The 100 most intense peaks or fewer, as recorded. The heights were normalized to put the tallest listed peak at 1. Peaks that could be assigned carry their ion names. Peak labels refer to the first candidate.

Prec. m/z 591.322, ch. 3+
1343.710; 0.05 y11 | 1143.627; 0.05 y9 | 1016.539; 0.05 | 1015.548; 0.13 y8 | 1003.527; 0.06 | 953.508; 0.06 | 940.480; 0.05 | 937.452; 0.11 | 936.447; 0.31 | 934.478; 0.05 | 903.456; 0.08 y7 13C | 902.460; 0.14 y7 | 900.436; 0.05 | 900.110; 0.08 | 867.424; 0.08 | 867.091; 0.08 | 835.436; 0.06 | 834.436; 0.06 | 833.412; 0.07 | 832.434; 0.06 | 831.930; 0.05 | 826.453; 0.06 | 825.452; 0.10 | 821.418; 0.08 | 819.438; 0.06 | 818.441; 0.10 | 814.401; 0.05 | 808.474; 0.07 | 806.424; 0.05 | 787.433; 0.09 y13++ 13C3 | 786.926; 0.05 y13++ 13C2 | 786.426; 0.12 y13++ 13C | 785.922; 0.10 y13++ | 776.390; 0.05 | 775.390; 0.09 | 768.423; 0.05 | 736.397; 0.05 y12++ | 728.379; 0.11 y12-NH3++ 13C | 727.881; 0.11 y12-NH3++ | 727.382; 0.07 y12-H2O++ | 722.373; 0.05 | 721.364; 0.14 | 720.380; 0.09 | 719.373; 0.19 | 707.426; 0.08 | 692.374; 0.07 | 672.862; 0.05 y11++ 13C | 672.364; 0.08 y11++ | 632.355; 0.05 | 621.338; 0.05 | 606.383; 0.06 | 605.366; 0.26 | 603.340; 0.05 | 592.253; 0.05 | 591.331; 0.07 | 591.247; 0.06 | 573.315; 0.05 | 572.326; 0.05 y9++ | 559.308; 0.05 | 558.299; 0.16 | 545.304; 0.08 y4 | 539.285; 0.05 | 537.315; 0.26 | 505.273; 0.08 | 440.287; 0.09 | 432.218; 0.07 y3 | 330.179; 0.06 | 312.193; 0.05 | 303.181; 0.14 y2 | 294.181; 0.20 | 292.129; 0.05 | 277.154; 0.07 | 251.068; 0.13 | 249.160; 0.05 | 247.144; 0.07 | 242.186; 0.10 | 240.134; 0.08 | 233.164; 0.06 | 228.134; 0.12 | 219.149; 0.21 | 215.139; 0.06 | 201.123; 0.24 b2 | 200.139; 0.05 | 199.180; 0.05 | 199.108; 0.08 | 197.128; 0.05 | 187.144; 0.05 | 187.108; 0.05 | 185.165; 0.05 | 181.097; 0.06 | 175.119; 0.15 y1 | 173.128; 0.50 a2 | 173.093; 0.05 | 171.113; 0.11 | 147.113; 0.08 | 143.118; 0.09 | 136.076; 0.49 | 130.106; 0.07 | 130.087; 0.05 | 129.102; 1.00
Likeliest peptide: TVVQAEKLDELLEQR as its M+1 isotope [highly likely, 90%]
Calculated monoisotopic mass: 1769.9523 Da | Explained intensity: 24% | Precursor neutral mass: 1770.944 Da (M+1 peak) | Order taken from the database: T1-V2, A5-E6, D9-L11

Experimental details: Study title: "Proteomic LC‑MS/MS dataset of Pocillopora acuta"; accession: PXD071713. Species: Pocillopora acuta. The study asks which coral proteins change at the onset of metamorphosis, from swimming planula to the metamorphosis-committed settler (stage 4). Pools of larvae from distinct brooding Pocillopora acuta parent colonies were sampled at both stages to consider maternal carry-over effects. Conditions of this sample: material: whole larvae (pool of 10); time: planula larva. The sample was digested using trypsin. Measured on Q Exactive HF (HCD).